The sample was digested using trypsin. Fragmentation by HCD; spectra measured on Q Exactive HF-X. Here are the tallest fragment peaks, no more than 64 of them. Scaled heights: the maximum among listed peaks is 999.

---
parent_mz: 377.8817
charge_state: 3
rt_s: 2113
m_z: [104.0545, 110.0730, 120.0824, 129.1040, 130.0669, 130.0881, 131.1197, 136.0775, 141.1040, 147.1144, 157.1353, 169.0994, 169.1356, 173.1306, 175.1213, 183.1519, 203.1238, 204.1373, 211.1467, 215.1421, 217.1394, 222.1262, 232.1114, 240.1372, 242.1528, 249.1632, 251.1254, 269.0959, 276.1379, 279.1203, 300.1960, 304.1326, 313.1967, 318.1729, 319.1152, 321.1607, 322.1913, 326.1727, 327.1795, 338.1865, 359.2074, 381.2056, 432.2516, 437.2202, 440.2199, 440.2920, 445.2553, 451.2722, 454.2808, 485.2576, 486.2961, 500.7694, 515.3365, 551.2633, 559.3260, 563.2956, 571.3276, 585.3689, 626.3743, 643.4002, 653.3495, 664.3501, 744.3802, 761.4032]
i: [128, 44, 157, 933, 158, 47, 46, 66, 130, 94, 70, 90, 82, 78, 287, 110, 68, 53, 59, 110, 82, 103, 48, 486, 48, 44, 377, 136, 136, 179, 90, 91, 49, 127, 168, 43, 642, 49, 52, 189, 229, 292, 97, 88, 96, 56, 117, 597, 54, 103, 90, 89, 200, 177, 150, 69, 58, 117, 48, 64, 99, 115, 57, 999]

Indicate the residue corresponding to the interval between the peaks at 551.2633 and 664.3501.
The difference is 113.0868, which corresponds to leucine or isoleucine (L/I), residue mass 113.0841.

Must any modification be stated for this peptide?
Modifications to report: none.

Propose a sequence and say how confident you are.
IEKPLNDFR (confidence 99%)

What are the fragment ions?
y1 at 175.1213, y2 at 322.1913, y3 at 437.2202, y4 at 551.2633, y4^2 at 276.1379, y5 at 664.3501, y6 at 761.4032, y6^2 at 381.2056, y7^2 at 445.2553, y6-NH3 at 744.3802, y8-H2O^2 at 500.7694, a2 at 215.1421, internal PLND at 440.2199, Imm-F at 120.0824

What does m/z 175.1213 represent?
That peak, m/z 175.1213, is y1: the last residue (R), charge 1+.